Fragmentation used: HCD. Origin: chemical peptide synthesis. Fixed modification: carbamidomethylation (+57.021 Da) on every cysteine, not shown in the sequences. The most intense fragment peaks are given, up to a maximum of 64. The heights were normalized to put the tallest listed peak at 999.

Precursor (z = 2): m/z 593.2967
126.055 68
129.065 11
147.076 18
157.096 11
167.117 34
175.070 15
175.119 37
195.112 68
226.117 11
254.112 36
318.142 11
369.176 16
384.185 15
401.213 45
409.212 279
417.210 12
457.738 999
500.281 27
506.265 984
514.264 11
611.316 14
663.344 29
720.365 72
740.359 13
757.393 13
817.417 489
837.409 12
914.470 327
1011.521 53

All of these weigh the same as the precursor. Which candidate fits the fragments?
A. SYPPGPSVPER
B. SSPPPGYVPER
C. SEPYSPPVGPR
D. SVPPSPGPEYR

(B)
Matches (b and y ions) = 3 for A, 13 for B, 1 for C and 1 for D.

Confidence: 99%
What each peak is: 175.12 y1, 401.21 y3, 500.28 y4, 663.34 y5, 720.37 y6, 817.42 y7, 409.21 y7++, 914.47 y8, 457.74 y8++, 1011.52 y9, 506.27 y9++, 175.07 b2, 369.18 b4, 384.19 y3-NH3, 254.11 b3-H2O, 147.08 a2, 167.12 internal PP-CO, 195.11 internal PP, 318.14 internal PGY, 417.21 internal PGYV, 514.26 internal PPGYV, 611.32 internal PPPGYV